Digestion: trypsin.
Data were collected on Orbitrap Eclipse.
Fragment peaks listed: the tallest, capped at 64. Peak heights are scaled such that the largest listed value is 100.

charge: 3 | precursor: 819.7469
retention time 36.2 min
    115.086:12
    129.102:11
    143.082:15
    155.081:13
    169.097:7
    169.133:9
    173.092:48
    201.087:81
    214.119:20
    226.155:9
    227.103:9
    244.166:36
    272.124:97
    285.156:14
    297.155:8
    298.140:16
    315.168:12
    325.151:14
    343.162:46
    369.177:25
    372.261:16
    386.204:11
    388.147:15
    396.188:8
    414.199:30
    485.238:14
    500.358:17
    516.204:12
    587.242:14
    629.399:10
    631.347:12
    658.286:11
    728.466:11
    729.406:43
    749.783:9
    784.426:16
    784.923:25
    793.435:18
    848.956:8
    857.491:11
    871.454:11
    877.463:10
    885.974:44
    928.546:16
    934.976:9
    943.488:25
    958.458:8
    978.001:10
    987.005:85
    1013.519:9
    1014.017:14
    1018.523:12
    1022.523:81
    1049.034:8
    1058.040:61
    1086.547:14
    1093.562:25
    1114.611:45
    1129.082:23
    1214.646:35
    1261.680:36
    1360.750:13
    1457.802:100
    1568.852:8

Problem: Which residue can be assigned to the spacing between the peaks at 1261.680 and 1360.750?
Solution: Delta = 99.070; match: valine (V) (residue mass 99.068).

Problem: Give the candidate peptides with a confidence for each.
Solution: AEAAAASDGQQPVFGEAEVEKKPK
Conf.: secure, 99%
Alternatives: nothing close

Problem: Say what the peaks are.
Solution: 115.086: internal AA-CO | 129.102: y1-H2O | 143.082: internal AA | 173.092: a2 | 201.087: b2 | 214.119: internal AAA | 226.155: y2-H2O | 244.166: y2 | 272.124: b3 | 285.156: internal AAAA | 315.168: a4 | 325.151: b4-H2O | 343.162: b4 | 372.261: y3 | 386.204: a5 | 388.147: internal SDGQ | 396.188: b5-H2O | 414.199: b5 | 485.238: b6 | 500.358: y4 | 629.399: y5 | 631.347: y11++ | 728.466: y6 | 729.406: y13++ | 784.426: y14-H2O++ | 784.923: y14-NH3++ | 793.435: y14++ | 848.956: y15-NH3++ | 877.463: y16-NH3++ | 885.974: y16++ | 928.546: y8 | 934.976: y17-NH3++ | 943.488: y17++ | 978.001: y18-H2O++ | 987.005: y18++ | 1013.519: y19-H2O++ | 1014.017: y19-NH3++ | 1022.523: y19++ | 1049.034: y20-H2O++ | 1058.040: y20++ | 1093.562: y21++ | 1114.611: y10 | 1129.082: y22++ | 1261.680: y11 | 1360.750: y12 | 1457.802: y13

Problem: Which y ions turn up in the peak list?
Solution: y2, y3, y4, y5, y6, y8, y10, y11, y12, y13, y14, y16, y17, y18, y19, y20, y21 and y22.

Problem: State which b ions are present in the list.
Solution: b2, b3, b4, b5 and b6.

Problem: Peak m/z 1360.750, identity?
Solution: The annotation at m/z 1360.750 is y12, which stands for the last 12 residues (VFGEAEVEKKPK), charge 1+.